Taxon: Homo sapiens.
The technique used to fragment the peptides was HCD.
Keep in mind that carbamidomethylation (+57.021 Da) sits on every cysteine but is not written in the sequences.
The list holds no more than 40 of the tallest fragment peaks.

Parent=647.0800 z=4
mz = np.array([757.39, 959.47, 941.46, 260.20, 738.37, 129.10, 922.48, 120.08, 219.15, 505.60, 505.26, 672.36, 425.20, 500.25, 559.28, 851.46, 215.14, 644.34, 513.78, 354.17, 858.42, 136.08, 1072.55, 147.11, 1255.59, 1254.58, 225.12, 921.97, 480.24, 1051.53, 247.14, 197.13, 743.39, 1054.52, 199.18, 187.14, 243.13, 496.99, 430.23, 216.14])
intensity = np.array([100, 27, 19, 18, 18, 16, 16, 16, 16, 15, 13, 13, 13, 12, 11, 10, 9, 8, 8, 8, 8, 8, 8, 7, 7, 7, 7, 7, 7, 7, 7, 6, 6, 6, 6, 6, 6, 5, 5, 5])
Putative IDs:
1) SKDVELADTLPEGDREALWAELK: 90%
Modified residues: none
Chemical formula: C113H181N29O40
Error: -4.3 ppm
Bond coverage: 11 of 22
Annotated peaks:
| m/z | ion |
|---|---|
| 129.10 | y1-H2O |
| 147.11 | y1 |
| 187.14 | int. TL-CO |
| 197.13 | int. TL-H2O |
| 215.14 | int. TL |
| 216.14 | b2 |
| 225.12 | int. EL-H2O |
| 243.13 | int. EL |
| 260.20 | y2 |
| 430.23 | b4 |
| 480.24 | b9^2+ |
| 500.25 | int. EALW |
| 505.26 | y13^3+ |
| 505.60 | y13^3+ iso1 |
| 559.28 | b5 |
| 644.34 | y11^2+ |
| 672.36 | b6 |
| 743.39 | b7 |
| 757.39 | y13^2+ |
| 858.42 | b8 |
| 921.97 | y16^2+ |
| 941.46 | b9-H2O |
| 959.47 | b9 |
| 1054.52 | b19-H2O^2+ |
| 1072.55 | b10 |